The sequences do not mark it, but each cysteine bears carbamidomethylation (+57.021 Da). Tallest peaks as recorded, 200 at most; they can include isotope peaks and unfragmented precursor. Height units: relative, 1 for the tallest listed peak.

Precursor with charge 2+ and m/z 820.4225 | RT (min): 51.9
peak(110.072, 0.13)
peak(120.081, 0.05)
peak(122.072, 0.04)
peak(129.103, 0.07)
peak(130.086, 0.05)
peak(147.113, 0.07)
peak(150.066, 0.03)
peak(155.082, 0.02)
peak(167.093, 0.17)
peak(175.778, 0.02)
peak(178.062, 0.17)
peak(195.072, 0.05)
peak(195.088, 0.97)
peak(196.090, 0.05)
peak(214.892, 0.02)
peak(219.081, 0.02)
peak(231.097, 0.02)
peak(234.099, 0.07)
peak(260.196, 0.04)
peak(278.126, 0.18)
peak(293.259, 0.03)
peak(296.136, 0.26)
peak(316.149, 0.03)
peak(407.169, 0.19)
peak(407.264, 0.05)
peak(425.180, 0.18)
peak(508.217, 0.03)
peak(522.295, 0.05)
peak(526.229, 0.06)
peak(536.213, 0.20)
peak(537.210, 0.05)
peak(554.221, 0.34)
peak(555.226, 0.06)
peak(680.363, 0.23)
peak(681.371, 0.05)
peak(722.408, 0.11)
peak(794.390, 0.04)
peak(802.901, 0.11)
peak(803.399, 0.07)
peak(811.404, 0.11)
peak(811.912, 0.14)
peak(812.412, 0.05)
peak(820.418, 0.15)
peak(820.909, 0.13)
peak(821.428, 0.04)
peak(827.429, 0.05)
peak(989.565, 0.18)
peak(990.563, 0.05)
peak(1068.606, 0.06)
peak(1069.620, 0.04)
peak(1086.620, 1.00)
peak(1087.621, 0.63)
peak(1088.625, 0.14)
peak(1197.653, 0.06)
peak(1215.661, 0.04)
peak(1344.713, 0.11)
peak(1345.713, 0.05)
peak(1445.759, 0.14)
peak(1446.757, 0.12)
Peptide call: GHTEEPPGLSLDFLK
Certainty: 99%
Modified residues: none | Formula: C74H114N18O24 | Protein's organism: Homo sapiens | Observed mass: 1638.830 Da | Order not fixed by the main ion series: G1-H2, P7-L9, S10-L11
Labelled peaks: 147.113 y1; 260.196 y2; 407.264 y3; 522.295 y4; 722.408 y6; 989.565 y9; 1086.620 y10; 1215.661 y11; 1344.713 y12; 1445.759 y13; 195.088 b2; 296.136 b3; 425.180 b4; 554.221 b5; 129.103 y1-18; 130.086 y1-17; 1068.606 y10-18; 1197.653 y11-18; 278.126 b3-18; 407.169 b4-18; 536.213 b5-18; 167.093 a2; 526.229 a5; 811.404 p-18^2; 811.912 p-17^2; 820.418 p^2; 155.082 int. PG; 231.097 int. TE; 316.149 int. SLD; 110.072 imm H; 120.081 imm F; 196.090 b2+i; 555.226 b5+i; 812.412 p-17^2+i; 990.563 y9+i; 1087.621 y10+i; 1088.625 y10+2i; 1345.713 y12+i; 1446.757 y13+i

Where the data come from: Sampled organism(s): Homo sapiens. The technique used to fragment the peptides was HCD.